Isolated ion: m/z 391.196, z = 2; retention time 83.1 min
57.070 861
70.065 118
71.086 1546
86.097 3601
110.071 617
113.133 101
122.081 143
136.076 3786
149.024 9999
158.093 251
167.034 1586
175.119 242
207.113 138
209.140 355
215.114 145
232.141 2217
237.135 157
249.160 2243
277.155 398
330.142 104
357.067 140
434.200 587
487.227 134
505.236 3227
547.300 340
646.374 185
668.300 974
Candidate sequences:
1) LYASDGR (0.99)
Modifications: none
Molecular formula: C33H52N10O12
Theoretical neutral mass: 780.3766 Da
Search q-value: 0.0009
Peak identities: Imm-Y = 136.076; Imm-L/I = 86.097; y5 = 505.236; a2 = 249.160; y2 = 232.141; y6 = 668.300; y4 = 434.200; b2 = 277.155; y1-NH3 = 158.093; y1 = 175.119; y2-NH3 = 215.114; y5-H2O = 487.227; y3-NH3 = 330.142

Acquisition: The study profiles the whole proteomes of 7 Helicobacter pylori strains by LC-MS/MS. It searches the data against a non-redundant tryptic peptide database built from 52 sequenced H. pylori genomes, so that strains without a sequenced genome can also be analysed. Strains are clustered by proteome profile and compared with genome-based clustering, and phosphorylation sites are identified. Sample conditions: organism: Helicobacter pylori. Proteins were subjected to digestion with trypsin.